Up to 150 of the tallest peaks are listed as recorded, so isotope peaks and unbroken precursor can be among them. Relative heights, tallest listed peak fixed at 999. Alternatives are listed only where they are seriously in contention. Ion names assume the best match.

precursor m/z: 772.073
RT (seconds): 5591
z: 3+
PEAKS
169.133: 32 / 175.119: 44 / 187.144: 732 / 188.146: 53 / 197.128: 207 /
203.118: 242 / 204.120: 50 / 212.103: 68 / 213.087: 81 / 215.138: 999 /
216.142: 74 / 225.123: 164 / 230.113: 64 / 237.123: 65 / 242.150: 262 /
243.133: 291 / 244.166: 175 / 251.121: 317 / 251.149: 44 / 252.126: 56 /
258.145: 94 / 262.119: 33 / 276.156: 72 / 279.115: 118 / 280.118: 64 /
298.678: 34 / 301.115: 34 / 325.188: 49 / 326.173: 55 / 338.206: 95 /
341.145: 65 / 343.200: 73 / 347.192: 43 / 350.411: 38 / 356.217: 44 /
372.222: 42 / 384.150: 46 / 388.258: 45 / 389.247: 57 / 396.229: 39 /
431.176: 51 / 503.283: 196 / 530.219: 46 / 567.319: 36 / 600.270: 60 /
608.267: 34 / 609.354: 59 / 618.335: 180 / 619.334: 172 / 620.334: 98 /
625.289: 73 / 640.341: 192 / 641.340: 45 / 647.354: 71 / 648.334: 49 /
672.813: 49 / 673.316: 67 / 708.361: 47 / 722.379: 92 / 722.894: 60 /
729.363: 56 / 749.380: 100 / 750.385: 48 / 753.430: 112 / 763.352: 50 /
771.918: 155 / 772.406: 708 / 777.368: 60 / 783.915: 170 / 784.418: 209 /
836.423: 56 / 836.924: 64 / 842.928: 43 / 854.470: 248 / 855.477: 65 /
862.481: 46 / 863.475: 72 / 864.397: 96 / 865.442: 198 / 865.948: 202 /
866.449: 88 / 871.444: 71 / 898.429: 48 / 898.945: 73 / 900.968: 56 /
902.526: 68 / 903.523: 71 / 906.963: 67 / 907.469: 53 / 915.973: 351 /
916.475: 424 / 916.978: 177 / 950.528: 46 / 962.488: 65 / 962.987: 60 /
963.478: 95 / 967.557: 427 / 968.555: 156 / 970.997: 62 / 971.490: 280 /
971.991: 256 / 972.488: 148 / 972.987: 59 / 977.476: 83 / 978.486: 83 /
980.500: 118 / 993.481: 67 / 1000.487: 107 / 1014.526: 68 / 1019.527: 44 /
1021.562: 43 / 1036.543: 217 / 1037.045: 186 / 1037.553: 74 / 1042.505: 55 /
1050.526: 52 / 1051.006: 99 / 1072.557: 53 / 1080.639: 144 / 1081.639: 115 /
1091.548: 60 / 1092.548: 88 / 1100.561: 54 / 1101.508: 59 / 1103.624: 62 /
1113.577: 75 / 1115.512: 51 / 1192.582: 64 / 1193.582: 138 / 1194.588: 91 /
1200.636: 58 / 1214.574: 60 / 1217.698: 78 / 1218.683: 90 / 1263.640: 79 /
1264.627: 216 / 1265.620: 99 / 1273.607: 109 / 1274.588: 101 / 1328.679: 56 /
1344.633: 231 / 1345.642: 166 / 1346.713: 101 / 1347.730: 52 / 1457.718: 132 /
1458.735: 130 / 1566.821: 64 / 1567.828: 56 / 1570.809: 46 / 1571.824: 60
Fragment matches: 215.138 a2 | 216.142 a2 isotope | 225.123 b2-H2O | 243.133 b2 | 258.145 y2-H2O | 276.156 y2 | 338.206 b3-H2O | 356.217 b3 | 503.283 y4 | 567.319 b5-H2O | 609.354 y10 2+ | 640.341 y5 | 641.340 y5 isotope | 753.430 y6 | 783.915 y13 2+ | 784.418 y13 2+ isotope | 854.470 y7 | 855.477 y7 isotope | 865.442 y14 2+ | 865.948 y14 2+ isotope | 866.449 y14 2+ 2nd isotope | 906.963 y15-H2O 2+ | 907.469 y15-H2O 2+ isotope | 915.973 y15 2+ | 916.475 y15 2+ isotope | 916.978 y15 2+ 2nd isotope | 950.528 y8-NH3 | 963.478 b16 2+ | 967.557 y8 | 968.555 y8 isotope | 970.997 y16-H2O 2+ | 971.490 y16-NH3 2+ | 971.991 y16-NH3 2+ isotope | 972.488 y16-NH3 2+ 2nd isotope | 972.987 y16-NH3 2+ 3rd isotope | 1036.543 y17 2+ | 1037.045 y17 2+ isotope | 1037.553 y17 2+ 2nd isotope | 1080.639 y9 | 1081.639 y9 isotope | 1217.698 y10 | 1566.821 y13 | 1567.828 y13 isotope
Candidates:
* EILQTYGYEHILTLHNLEK: 99%
Share of listed intensity explained: 42%; Cleavages seen: 14 of 18; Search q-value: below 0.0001; Organism: Homo sapiens; Measured neutral mass: 2313.197 Da; Order not fixed by the main ion series: E1-I2, G7-E9, E18-K19

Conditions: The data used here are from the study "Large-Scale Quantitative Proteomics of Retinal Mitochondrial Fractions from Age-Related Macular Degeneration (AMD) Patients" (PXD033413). The sample analysed here came from Homo sapiens. Proteins were proteolysed with trypsin. For these measurements the instrument was Orbitrap Fusion Lumos.